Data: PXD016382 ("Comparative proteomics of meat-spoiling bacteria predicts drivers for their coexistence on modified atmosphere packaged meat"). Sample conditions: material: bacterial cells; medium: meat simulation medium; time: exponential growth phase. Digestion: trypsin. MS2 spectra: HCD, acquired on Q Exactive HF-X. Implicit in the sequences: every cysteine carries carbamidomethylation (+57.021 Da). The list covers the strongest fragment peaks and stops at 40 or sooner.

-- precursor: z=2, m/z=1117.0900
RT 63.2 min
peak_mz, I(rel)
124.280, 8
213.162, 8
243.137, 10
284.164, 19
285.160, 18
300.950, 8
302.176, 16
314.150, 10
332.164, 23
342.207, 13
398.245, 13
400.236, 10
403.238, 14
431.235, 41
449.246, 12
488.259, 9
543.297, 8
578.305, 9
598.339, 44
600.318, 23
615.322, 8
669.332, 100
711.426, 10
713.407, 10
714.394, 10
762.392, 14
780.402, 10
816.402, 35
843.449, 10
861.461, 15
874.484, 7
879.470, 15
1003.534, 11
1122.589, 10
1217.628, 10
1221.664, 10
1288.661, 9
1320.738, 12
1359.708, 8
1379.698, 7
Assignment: GINLVVEEGDFYALLGPNGAGK, highly likely, 90%
PTMs: none
Formula: C101H157N25O32
Explained intensity: 11%
Backbone bonds with an ion: 5 of 21
Source protein: ABC transporter ATP-binding protein (RAK27_17610, A0AAW9KBF9)
Measured neutral mass: 2232.165 Da
Ions assigned: b3 285.160 | b4 398.245 | y6 543.297 | y7 600.318 | y8 713.407